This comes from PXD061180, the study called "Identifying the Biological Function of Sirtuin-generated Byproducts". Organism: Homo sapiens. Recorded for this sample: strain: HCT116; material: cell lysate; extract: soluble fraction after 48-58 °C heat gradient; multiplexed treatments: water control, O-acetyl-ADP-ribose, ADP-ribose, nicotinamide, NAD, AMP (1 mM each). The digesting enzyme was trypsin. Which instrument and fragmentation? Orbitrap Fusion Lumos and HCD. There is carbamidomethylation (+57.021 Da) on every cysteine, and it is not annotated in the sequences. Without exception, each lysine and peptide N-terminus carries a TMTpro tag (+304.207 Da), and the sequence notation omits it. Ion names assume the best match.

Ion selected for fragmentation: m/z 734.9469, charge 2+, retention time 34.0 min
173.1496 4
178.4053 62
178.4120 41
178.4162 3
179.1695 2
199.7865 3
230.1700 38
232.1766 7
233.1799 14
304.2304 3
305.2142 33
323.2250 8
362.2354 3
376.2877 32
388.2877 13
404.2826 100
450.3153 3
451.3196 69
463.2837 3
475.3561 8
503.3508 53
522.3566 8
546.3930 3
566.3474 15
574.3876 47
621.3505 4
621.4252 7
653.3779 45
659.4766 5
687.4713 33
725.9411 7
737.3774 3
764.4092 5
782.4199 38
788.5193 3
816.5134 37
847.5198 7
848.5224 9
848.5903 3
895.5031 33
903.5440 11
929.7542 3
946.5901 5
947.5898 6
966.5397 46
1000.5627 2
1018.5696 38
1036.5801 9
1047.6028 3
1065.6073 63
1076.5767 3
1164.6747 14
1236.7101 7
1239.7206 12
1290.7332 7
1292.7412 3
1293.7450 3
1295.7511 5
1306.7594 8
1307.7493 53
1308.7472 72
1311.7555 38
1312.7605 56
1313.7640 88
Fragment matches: y1 at 451.3196, y2 at 566.3474, y3 at 653.3779, y4 at 782.4199, y5 at 895.5031, y6 at 966.5397, y7 at 1065.6073, b1 at 404.2826, b2 at 503.3508, b3 at 574.3876, b4 at 687.4713, b5 at 816.5134, b6 at 903.5440, b7 at 1018.5696, y4-H2O at 764.4092, y7-H2O at 1047.6028, b7-H2O at 1000.5627, a1 at 376.2877, a2 at 475.3561, a3 at 546.3930, a4 at 659.4766, a5 at 788.5193, p-H2O++ at 725.9411, whole tag at 305.2142
Ranking:
#1 VVALESDK: very high
PTMs: only the fixed ones
Molecular formula: C53[13C]14H115N11[15N]4O20
Error: -0.1 ppm
Backbone bonds with an ion: 7 of 7
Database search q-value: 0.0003
Observed mass: 1467.879 Da
Residues the ladder does not order: none